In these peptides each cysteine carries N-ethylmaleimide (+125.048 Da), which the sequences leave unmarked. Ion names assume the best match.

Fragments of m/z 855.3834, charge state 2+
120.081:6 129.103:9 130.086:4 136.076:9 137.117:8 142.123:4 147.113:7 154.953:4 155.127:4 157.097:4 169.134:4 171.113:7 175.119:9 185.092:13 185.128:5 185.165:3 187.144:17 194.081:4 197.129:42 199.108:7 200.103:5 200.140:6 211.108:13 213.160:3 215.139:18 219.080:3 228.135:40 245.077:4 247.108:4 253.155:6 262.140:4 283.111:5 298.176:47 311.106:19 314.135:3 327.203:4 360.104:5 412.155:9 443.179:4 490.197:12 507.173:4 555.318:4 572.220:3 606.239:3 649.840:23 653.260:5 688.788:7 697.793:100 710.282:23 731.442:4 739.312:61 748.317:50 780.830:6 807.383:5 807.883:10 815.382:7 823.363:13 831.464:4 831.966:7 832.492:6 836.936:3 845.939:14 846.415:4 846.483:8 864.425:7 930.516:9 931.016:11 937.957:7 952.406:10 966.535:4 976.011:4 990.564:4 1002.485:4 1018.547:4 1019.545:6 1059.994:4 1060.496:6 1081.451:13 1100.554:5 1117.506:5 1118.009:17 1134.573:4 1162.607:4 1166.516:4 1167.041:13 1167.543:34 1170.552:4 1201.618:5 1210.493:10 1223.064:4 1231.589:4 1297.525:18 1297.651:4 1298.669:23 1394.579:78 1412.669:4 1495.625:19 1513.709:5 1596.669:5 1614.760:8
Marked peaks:
y(1)	147.113
y(2)	262.140
y(3)	490.197
y(4)	653.260
y(5)	710.282
y(6)	823.363
y(7)	952.406
y(8)	1081.451
y(9)	1210.493
y(10)	1297.525
y(11)	1394.579
y(11)++	697.793
y(12)	1495.625
y(12)++	748.317
y(13)	1596.669
b(2)	215.139
y(1)-H2O	129.103
y(1)-NH3	130.086
y(11)-H2O++	688.788
y(12)-H2O++	739.312
b(2)-H2O	197.129
b(3)-H2O	298.176
a(2)	187.144
internal PS-CO	157.097
internal LG	171.113
internal PS	185.092
internal TP	199.108
internal PSQ[Deamidated]	314.135
internal PSQ[Deamidated]E	443.179
internal PSQ[Deamidated]EE	572.220
imm. Y	136.076
Possible sequences: {"ITTPSQ[Deamidated]EELGYCDK": "99%"}
PTMs: deamidation on Q6; Elemental formula: C73H112N16O29S; Calculated mass: 1708.7502 Da; Bonds covered: 13 of 13; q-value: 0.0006; Source protein: T-complex protein 1 subunit theta (CCT8, Q7K3J0); Protein's organism: Drosophila melanogaster; Neutral mass: 1708.752 Da; Stretches of unproven order: none

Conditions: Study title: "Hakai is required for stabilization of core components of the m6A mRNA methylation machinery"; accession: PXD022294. Material from Drosophila melanogaster was analysed. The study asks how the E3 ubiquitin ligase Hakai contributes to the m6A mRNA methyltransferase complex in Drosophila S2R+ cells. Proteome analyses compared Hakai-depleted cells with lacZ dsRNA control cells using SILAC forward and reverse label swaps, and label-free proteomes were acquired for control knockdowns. Digestion enzyme: trypsin. The mass spectrometer used was Q Exactive Plus, with HCD as the fragmentation method.